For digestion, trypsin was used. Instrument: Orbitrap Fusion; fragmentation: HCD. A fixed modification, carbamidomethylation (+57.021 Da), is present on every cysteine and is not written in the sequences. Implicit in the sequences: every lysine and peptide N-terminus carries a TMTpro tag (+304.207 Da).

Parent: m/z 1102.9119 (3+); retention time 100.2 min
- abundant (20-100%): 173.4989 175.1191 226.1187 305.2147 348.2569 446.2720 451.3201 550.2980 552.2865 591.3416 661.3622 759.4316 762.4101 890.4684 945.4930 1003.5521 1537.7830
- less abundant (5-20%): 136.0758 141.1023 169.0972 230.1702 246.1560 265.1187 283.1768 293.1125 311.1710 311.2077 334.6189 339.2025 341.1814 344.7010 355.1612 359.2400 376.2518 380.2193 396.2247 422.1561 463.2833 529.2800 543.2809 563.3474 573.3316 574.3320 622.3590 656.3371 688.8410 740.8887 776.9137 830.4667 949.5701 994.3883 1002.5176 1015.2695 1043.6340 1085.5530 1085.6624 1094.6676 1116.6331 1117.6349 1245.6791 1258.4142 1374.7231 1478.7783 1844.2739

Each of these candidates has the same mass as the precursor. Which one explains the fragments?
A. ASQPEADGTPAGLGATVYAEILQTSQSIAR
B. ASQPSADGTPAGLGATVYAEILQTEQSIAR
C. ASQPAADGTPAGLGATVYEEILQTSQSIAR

C - ASQPAADGTPAGLGATVYEEILQTSQSIAR.

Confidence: 0.99
Peaks accounted for: 136.0758 is immonium Y; 141.1023 is PA-28 internal; 169.0972 is PA internal; 175.1191 is y1; 226.1187 is QP internal; 246.1560 is y2; 265.1187 is YE-28 internal; 293.1125 is YE internal; 305.2147 is cleaved tag; 339.2025 is PAGL internal; 348.2569 is a1; 355.1612 is PAAD internal; 359.2400 is y3; 376.2518 is b1; 396.2247 is PAGLG internal; 422.1561 is YEE internal; 446.2720 is y4; 463.2833 is b2; 563.3474 is a3; 573.3316 is b3-18; 574.3320 is y5; 591.3416 is b3; 661.3622 is y6; 759.4316 is b5; 762.4101 is y7; 830.4667 is b6; 890.4684 is y8; 945.4930 is b7; 1002.5176 is b8; 1003.5521 is y9; 1085.5530 is b9-18; 1116.6331 is y10; 1245.6791 is y11; 1374.7231 is y12; 1537.7830 is y13